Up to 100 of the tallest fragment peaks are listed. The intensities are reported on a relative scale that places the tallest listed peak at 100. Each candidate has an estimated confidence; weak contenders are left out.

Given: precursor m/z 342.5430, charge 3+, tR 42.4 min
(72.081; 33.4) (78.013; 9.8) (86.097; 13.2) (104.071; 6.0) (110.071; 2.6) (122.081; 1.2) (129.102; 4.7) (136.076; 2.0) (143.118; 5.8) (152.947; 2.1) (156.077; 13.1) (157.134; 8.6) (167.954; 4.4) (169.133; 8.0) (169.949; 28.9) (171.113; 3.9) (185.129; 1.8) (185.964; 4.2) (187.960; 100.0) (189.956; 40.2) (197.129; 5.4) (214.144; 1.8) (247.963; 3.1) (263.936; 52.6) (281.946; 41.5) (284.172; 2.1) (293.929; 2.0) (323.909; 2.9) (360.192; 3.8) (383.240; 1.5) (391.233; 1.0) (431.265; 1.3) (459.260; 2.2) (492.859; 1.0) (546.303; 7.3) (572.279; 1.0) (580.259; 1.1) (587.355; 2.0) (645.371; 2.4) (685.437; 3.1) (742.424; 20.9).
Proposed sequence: VAIPVYVKH
Match confidence: 99%
Modifications: none | Molecular formula: C50H80N12O11 | Monoisotopic mass: 1024.6070 Da | Mass error: +0.2 ppm | Share of listed intensity explained: 26% | Cleavages seen: 7 of 8 | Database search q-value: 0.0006 | Precursor neutral mass: 1024.607 Da | Residues the ladder does not order: V1-A2
Peak labels: Imm-V at 72.081, y6 at 742.424, Imm-L/I at 86.097, y1 at 156.077, y4 at 546.303, a2 at 143.118, b2 at 171.113, int PVY at 360.192, Imm-H at 110.071, y5 at 645.371, int PVYV at 459.260, y2 at 284.172, int PVYVK at 587.355, Imm-Y at 136.076, y3 at 383.240, int YVK at 391.233

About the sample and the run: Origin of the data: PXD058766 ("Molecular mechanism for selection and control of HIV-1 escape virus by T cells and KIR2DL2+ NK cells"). The study covers Homo sapiens and Human immunodeficiency virus 1. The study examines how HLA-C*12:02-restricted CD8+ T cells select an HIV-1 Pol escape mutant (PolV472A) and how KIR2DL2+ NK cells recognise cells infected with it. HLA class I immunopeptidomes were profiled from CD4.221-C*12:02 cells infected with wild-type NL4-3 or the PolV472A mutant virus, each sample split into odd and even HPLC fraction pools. The sample: strain: CD4.221-C*12:02; material: B lymphoblastoid cells; treatment: HIV-1 NL4-3 PolV472A infection; genotype: virus Pol V472A mutant; time: 3 days post infection; extract: HLA class I peptides (W6/32 immunoprecipitation); fraction: odd fraction pool. The peptides were measured without protease digestion. The instrument in this experiment was Q Exactive HF.